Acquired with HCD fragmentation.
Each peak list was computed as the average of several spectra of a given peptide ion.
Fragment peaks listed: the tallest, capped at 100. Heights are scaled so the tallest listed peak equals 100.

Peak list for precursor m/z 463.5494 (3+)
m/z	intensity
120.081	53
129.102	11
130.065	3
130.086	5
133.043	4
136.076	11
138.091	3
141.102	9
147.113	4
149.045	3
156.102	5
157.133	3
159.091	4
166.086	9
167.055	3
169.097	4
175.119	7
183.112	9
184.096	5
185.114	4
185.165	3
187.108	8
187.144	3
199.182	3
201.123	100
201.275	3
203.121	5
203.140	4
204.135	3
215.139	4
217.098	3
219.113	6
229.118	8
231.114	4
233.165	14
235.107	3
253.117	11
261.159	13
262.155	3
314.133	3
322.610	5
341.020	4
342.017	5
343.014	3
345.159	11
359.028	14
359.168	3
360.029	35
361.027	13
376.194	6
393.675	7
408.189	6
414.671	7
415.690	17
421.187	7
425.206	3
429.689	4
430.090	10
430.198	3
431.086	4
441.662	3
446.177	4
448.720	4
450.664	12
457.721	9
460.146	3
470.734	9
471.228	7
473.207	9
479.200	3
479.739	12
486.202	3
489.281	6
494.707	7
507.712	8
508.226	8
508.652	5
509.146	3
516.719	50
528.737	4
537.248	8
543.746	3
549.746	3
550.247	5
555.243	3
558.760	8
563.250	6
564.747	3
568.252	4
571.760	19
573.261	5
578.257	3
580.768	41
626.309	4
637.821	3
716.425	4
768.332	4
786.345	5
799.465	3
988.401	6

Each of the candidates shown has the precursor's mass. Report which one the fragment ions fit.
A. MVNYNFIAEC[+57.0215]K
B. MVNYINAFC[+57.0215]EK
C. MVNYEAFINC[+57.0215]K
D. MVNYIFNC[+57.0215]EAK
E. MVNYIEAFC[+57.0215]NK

The answer is E. A count of matched b and y ions gives 4 for A, 5 for B, 5 for C, 5 for D and 8 for E.

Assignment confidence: high
Interpreted peaks: 147.113 y_1, 261.159 y_2, 421.187 y_3, 568.252 y_4, 768.332 y_6, 231.114 b_2, 345.159 b_3, 508.226 b_4, 129.102 y_1-H2O, 130.086 y_1-NH3, 550.247 y_4-H2O, 203.121 a_2, 120.081 immonium F, 133.043 immonium C(cam), 136.076 immonium Y